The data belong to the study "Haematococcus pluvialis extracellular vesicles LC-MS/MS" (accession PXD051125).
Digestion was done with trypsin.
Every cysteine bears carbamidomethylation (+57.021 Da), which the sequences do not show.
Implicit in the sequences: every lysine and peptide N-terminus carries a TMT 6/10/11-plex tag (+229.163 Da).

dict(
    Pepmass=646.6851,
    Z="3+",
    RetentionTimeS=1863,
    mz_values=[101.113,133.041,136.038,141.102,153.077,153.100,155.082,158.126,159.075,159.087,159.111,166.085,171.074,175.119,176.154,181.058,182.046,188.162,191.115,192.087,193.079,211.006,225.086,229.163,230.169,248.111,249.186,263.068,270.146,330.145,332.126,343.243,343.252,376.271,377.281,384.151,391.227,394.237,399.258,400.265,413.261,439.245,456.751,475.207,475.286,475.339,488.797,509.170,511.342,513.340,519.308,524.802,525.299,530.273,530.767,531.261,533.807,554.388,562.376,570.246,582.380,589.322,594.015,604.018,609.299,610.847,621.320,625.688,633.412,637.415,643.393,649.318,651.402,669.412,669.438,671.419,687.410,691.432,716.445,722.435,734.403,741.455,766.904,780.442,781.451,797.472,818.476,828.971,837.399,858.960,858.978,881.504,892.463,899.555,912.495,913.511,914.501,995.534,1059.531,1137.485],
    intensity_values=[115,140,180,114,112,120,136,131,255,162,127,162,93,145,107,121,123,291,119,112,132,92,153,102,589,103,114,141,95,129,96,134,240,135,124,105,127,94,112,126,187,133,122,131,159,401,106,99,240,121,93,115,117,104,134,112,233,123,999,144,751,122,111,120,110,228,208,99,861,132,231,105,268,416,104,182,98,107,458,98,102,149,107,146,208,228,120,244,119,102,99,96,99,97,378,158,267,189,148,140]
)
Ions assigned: 376.271 is y1 +K, 475.339 is y2 +V, 562.376 is y3 +S, 633.412 is y4 +A, 780.442 is y5 +M(+15.99), 343.252 is b1 +L, 511.342 is b3 +PA, 582.380 is b4 +A, 669.412 is b5 +S, 797.472 is b7 +AG, 912.495 is b8 +D, 1059.531 is b9 +M(+15.99), 716.445 is y5-CH4SO, 651.402 is b5-H2O, 722.435 is b6-H2O, 995.534 is b9-CH4SO, 554.388 is a4, 509.170 is int DM(+15.99)VM(+15.99), 230.169 is cleaved tag
Best match: LPAASAGDM(+15.99)VM(+15.99)ASVK
Posterior probability: 99%
Formula: C77[13C]8H146N18[15N]2O26S2
Theoretical neutral mass: 1937.0368 Da
Mass error: -1.7 ppm
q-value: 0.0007
Neutral mass: 1937.033 Da